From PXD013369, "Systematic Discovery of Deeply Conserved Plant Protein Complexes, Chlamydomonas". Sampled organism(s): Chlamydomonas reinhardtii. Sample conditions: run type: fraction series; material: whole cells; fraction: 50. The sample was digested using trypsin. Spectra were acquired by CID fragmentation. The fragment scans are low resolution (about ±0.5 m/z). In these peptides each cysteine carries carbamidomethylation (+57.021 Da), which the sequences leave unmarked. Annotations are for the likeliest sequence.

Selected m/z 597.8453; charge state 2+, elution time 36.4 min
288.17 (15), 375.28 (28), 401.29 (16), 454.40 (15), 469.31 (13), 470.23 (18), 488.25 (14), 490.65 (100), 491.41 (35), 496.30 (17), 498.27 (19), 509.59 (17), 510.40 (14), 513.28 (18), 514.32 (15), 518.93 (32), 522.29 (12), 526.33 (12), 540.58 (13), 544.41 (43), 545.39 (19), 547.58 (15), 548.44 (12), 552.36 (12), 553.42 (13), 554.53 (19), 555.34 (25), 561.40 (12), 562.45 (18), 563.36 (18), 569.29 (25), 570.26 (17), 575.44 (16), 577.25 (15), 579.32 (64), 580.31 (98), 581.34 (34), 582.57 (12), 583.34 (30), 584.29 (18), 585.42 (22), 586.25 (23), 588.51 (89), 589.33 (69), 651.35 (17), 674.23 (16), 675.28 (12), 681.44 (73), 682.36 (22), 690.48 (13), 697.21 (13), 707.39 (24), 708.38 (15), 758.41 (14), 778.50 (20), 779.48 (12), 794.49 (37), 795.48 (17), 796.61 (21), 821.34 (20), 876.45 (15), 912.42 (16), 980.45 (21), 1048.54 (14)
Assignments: b3 288.17 | b4 401.29 | y8^2 454.40 | y4-H2O 469.31 | b5-H2O 496.30 | y9^2 518.93 | y5 544.41 | y5 M+1 545.39 | y10^2 554.53 | prec-H2O^2 588.51 | b6 651.35 | y6 681.44 | y6 M+1 682.36 | y7 794.49 | y7 M+1 795.48 | b8 821.34 | b10 1048.54
Peptide: SAELLHGLNIK (confident, 99%)
Molecular formula: C53H91N15O16
Monoisotopic mass: 1193.6768 Da
Share of listed intensity explained: 30%
Bonds covered: 8 of 10
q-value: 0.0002
Source protein: DNA ligase (NAD(+)) (CHLRE_06g294200v5, A0A2K3DQM5)
Residues: 742-752
Species: Chlamydomonas reinhardtii
Residues the ladder does not order: G7-L8, N9-I10